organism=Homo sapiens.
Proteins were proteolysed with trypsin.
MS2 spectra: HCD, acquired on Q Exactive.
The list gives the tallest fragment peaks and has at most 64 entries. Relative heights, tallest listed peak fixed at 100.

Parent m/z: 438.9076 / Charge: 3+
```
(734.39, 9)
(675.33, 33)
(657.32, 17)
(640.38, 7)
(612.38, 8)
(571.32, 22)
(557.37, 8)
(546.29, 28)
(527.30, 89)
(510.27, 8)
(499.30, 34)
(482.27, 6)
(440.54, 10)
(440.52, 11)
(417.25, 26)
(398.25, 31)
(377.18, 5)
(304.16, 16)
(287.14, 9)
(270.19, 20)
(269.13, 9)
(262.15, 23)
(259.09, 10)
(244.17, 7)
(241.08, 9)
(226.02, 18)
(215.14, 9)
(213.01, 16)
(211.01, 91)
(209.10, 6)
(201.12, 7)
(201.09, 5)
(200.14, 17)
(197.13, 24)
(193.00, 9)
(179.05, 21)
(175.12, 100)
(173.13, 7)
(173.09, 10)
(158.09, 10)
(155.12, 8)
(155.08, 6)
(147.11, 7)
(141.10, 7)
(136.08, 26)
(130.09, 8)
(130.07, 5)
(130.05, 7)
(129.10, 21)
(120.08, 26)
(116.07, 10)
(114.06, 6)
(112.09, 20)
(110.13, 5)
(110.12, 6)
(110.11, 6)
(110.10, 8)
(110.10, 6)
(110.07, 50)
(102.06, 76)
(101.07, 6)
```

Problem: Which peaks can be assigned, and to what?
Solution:
101.07 immonium Q
102.06 immonium E
112.09 immonium R-NH3
158.09 y1-NH3
175.12 y1
270.19 b2
287.14 y2-NH3
304.16 y2
398.25 b3
417.25 y3
499.30 a4
510.27 b4-NH3
527.30 b4
546.29 y4
640.38 b5
657.32 y5-H2O
675.33 y5

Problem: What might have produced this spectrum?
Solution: RLQEIEELER [almost certain]

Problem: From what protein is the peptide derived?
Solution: SRSF protein kinase 2 (SRPK2, P78362), residues 286 to 295.

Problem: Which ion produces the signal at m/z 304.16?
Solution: The identity of the m/z 304.16 peak is y2: the last 2 residues (ER), charge 1+.